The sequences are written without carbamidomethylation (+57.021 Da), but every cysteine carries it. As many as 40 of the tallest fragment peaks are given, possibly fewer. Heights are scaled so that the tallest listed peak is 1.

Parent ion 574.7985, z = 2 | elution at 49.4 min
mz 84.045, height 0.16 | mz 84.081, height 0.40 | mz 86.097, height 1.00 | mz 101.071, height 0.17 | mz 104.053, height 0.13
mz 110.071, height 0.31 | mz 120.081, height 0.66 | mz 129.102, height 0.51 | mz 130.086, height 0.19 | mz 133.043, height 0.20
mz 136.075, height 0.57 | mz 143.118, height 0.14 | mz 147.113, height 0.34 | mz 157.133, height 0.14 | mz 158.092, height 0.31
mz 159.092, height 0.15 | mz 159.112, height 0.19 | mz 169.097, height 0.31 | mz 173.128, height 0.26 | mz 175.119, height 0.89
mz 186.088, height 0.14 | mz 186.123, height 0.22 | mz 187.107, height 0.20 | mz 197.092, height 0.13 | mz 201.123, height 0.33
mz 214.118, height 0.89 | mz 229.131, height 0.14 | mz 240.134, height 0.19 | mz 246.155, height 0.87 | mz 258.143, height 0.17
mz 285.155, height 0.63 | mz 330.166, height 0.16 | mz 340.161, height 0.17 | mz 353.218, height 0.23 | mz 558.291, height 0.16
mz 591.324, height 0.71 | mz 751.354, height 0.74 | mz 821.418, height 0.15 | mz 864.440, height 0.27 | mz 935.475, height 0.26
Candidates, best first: {"VNAICPGYVR": 0.99}
Formula: C50H81N15O14S
Bond coverage: 5 of 9
Measured neutral mass: 1147.582 Da
Marked peaks: 86.10 [imm. L/I]; 133.04 [imm. C(cam)]; 136.08 [imm. Y]; 158.09 [y1-NH3]; 175.12 [y1]; 186.09 [int. NA]; 186.12 [a2]; 197.09 [b2-NH3]; 214.12 [b2]; 285.16 [b3]; 591.32 [y5]; 751.35 [y6]; 864.44 [y7]; 935.48 [y8]

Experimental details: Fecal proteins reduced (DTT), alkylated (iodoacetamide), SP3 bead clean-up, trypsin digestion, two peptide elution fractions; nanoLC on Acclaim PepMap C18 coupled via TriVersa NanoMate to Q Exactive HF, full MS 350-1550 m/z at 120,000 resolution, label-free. Experimental condition: organism: human gut metagenome; material: feces. Cleaved with trypsin. Instrument of acquisition: Q Exactive HF.